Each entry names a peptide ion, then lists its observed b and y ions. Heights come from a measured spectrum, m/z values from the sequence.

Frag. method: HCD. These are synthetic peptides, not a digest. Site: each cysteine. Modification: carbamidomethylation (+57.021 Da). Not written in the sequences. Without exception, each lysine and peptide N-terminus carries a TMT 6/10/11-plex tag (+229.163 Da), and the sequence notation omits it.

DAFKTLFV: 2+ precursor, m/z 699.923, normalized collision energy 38
265.155 80 y2
345.197 450 b1
416.234 240 b2
460.784 290 b4^2
511.308 789 b5^2
563.303 200 b3
567.850 999 b6^2
641.384 529 b7^2
836.544 100 y5
920.561 20 b4
983.613 70 y6
1021.608 20 b5
1054.650 150 y7

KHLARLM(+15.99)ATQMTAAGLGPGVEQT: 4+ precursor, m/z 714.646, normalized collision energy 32
120.066 50 y1
248.124 100 y2
294.218 30 b1^2
377.167 80 y3
542.329 60 b10^3
586.009 150 b11^3
619.692 330 b12^3
630.309 140 y6
643.371 460 b13^3
667.050 500 b14^3
686.057 999 b15^3
687.331 140 y7
723.752 130 b16^3
742.759 470 b17^3
794.117 60 b19^3
812.990 60 b10^2
878.510 100 b11^2
929.034 100 b12^2
964.552 160 b13^2
1000.071 140 b14^2
1028.582 539 b15^2
1085.124 170 b16^2
1113.634 240 b17^2

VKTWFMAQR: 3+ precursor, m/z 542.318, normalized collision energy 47
175.119 999 y1
303.178 90 y2
329.239 300 b1
343.752 170 b2^2
374.215 140 y3
394.276 430 b3^2
487.315 719 b4^2
505.255 170 y4
560.850 410 b5^2
626.370 90 b6^2
648.858 40 y8^2
652.324 180 y5
838.403 110 y6
939.451 90 y7
973.624 20 b4

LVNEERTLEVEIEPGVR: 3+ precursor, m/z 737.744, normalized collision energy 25
175.119 200 y1
343.254 100 b1
428.262 999 y4
442.323 60 b2
485.780 120 b6^2
536.303 40 b7^2
556.366 40 b3
557.304 30 y5
592.845 20 b8^2
657.367 190 b9^2
670.388 120 y6
685.408 390 b4
699.391 160 y12^2
706.901 70 b10^2
763.912 749 y13^2
771.422 280 b11^2
799.431 70 y7
814.451 70 b5
827.964 100 b12^2
885.455 40 y15^2
892.486 749 b13^2
898.499 90 y8
934.989 70 y16^2
969.523 30 b15^2
1019.057 70 b16^2
1027.542 170 y9
1140.626 20 y10

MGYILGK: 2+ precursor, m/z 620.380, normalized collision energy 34
361.211 669 b1
376.276 749 y1
418.232 380 b2
433.297 999 y2
546.381 939 y3
581.295 929 b3
659.465 440 y4
694.380 819 b4
807.464 490 b5
822.529 270 y5
864.485 180 b6
879.550 829 y6

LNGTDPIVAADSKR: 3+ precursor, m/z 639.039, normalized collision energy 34
175.119 90 y1
266.692 10 y2^2
310.208 380 y3^2
343.254 100 b1
367.722 20 y4^2
403.240 20 y5^2
438.759 20 y6^2
457.297 40 b2
488.293 40 y7^2
514.319 20 b3
593.361 999 y9^2
615.366 30 b4
619.409 50 y3
650.875 20 y10^2
701.399 20 y11^2
729.909 30 y12^2
730.393 569 b5
734.436 20 y4
786.931 90 y13^2
805.473 40 y5
827.446 30 b6
870.998 60 b13^2
876.510 70 y6
940.530 70 b7
975.578 50 y7
1185.715 30 y9
1296.700 30 b11

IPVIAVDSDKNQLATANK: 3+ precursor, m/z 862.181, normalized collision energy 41
343.254 999 b1
376.276 260 y1
440.307 70 b2
490.319 190 y2
539.375 140 b3
561.356 180 y3
652.460 80 b4
662.403 180 y4
723.446 160 y9^2
733.441 210 y5
780.959 10 y10^2
805.980 10 b11^2
822.565 10 b6
824.475 110 y11^2
846.525 80 y6
870.009 20 b12^2
881.989 30 y12^2
931.523 30 y13^2
937.592 30 b7
967.041 40 y14^2
974.583 40 y7
1023.583 30 y15^2
1088.626 60 y8
1121.644 70 y17^2
1139.651 10 b9
1445.884 10 y9

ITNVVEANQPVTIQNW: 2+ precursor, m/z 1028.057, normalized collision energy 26
205.097 210 y1
319.140 440 y2
343.254 70 b1
444.302 30 b2
447.199 599 y3
558.345 60 b3
560.283 100 y4
657.413 260 b4
661.330 180 y5
756.482 470 b5
857.452 460 y7
885.524 400 b6
956.561 300 b7
985.510 40 y8
1070.604 260 b8
1198.663 999 b9
1295.716 10 b10
1394.784 210 b11
1495.832 60 b12
1608.916 40 b13

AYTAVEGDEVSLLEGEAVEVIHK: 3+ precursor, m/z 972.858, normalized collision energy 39
257.171 170 y2^2
301.207 100 b1
313.713 70 y3^2
363.247 20 y4^2
376.276 669 y1
427.768 40 y5^2
464.271 170 b2
477.303 40 y6^2
512.821 50 y7^2
513.335 999 y2
565.318 210 b3
626.419 509 y3
636.355 649 b4
670.375 30 y10^2
725.487 290 y4
735.424 999 b5
854.530 320 y5
864.466 579 b6
921.488 140 b7
953.598 180 y6
1024.635 160 y7
1036.515 450 b8
1153.678 50 y8
1165.557 529 b9
1210.699 230 y9
1264.626 180 b10
1339.742 160 y10
1351.658 150 b11
1452.826 80 y11
1464.742 40 b12
1577.826 30 b13

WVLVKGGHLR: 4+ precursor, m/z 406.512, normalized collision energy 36
175.119 180 y1
213.135 70 y3^2
241.645 30 y4^2
270.156 40 y5^2
288.203 100 y2
299.526 30 y6^3
416.250 579 b1
425.262 60 y3
448.785 999 y6^2
482.283 50 y4
498.319 579 y7^2
515.318 879 b2
539.305 250 y5
542.868 20 b5^2
554.861 200 y8^2
571.379 30 b6^2
599.889 30 b7^2
604.395 20 y9^2
628.402 340 b3